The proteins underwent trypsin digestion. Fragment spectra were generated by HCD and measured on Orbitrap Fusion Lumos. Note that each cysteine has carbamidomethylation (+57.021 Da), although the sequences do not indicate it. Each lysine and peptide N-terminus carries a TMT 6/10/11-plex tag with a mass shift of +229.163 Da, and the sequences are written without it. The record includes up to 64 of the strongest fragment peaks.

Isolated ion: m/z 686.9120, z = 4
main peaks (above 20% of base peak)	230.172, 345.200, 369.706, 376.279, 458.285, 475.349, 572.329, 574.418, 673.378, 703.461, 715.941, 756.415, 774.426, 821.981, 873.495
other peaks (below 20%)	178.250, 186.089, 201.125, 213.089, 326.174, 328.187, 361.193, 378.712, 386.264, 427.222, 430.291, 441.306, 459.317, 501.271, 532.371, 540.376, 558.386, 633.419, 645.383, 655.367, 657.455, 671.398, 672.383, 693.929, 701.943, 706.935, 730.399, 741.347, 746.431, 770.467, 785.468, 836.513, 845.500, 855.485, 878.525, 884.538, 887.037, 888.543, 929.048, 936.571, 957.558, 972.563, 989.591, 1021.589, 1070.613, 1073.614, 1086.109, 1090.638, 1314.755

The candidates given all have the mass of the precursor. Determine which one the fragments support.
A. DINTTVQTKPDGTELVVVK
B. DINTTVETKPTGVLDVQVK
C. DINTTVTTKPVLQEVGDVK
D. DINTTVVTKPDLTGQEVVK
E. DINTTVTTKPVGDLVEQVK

Answer: D

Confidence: 0.99
Matched peaks: 475.35 is y2, 376.28 is y1, 230.17 is whole tag, 715.94 is b9 2+, 574.42 is y3, 774.43 is b5, 756.42 is b5-H2O, 572.33 is b3, 873.50 is b6, 703.46 is y4, 821.98 is b11 2+, 673.38 is b4, 458.29 is b2, 345.20 is b1, 213.09 is int(PD), 655.37 is b4-H2O, 1314.76 is y10, 972.56 is b7, 887.04 is y12 2+, 459.32 is int(TK), 936.57 is y13 2+, 855.49 is b6-H2O, 441.31 is int(TK-H2O), 888.54 is y6, 706.94 is b9-H2O 2+, 558.39 is int(VTK), 878.53 is b12 2+, 1086.11 is b16 2+, 326.17 is int(PDL), 328.19 is int(EVV), 671.40 is int(TKPD), 201.13 is int(TV), 1021.59 is b15 2+, 645.38 is a4, 430.29 is a2, 957.56 is b14 2+, 427.22 is int(PDLT), 186.09 is int(GQ), 929.05 is b13 2+, 1073.61 is b8, 540.38 is int(VTK-H2O), 836.51 is y11 2+, 845.50 is a6, 746.43 is a5, 989.59 is y7, 657.46 is int(VVTK)